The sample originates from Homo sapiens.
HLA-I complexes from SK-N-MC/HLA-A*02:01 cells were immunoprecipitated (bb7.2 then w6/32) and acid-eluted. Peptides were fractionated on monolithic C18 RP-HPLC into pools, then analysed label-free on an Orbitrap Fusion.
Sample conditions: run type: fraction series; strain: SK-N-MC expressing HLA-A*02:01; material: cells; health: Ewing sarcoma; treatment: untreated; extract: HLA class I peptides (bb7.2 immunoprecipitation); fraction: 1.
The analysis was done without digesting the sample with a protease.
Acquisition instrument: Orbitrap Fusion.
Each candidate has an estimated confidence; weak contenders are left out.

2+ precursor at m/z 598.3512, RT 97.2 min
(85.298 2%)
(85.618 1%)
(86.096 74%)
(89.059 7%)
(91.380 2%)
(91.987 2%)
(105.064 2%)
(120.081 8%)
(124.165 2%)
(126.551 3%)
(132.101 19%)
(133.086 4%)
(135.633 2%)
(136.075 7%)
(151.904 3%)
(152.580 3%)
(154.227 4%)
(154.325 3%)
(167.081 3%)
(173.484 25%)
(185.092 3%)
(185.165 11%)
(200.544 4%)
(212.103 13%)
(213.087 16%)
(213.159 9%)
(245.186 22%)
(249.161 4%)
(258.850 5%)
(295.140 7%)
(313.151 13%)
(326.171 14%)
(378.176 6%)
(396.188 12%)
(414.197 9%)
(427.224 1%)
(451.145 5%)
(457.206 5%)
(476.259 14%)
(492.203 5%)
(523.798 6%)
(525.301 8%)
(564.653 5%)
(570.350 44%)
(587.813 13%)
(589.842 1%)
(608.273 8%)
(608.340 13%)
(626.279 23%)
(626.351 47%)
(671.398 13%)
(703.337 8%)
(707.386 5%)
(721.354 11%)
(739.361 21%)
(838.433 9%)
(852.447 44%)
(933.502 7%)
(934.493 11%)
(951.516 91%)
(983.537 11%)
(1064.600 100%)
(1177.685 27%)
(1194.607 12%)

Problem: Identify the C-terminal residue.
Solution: Leucine or isoleucine (L/I).

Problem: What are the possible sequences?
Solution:
- VLPNTTPDLLL (99%)

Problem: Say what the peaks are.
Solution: 86.10: Imm-L/I, 132.10: y1+, 185.09: int PD-CO, 185.17: a2+, 212.10: int PN, 213.09: int PD, 213.16: b2+, 245.19: y2+, 295.14: int PNT-H2O, 313.15: int PNT, 326.17: int PDL, 414.20: int PNTT, 525.30: b5+, 570.35: y5+, 589.84: p-NH3++, 608.34: b6-H2O+, 626.28: int PNTTPD, 626.35: b6+, 671.40: y6+, 838.43: b8+, 933.50: b9-H2O+, 934.49: b9-NH3+, 951.52: b9+, 983.54: y9+, 1064.60: b10+

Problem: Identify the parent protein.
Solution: Signal-induced proliferation-associated protein 1 (SIPA1, Q96FS4), residues 850 to 860.

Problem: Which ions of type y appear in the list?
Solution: y1, y2, y5, y6 and y9.